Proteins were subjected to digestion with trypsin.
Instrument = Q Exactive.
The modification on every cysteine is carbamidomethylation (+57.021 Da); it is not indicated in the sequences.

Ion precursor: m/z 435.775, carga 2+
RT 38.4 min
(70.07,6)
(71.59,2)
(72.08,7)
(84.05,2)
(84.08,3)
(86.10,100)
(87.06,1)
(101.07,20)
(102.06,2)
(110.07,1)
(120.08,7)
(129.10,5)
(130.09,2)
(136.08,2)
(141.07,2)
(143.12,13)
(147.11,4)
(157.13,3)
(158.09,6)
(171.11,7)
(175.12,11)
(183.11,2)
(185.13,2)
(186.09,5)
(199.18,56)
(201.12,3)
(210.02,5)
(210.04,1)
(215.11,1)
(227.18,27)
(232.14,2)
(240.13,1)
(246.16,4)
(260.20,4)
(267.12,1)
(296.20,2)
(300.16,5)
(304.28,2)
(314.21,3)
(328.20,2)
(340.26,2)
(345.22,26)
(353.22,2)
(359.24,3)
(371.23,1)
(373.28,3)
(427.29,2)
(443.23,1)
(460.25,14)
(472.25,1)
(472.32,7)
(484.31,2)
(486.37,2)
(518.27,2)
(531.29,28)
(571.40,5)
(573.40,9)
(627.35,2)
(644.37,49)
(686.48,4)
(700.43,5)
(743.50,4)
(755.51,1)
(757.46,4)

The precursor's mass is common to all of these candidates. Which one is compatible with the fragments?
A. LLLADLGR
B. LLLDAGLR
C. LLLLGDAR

Result: A, LLLADLGR. How many b and y ions does each candidate match? 9 for A, 7 for B and 7 for C.

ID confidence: 99%
Peak annotations:
86.10 imm(L/I)
143.12 int(LG-CO)
157.13 int(LA-CO)
158.09 y1-NH3
171.11 int(LG)
175.12 y1
185.13 int(LA)
199.18 a2
215.11 y2-NH3
227.18 b2
232.14 y2
300.16 int(LAD)
328.20 y3-NH3
340.26 b3
345.22 y3
443.23 y4-NH3
460.25 y4
531.29 y5
627.35 y6-NH3
644.37 y6
757.46 y7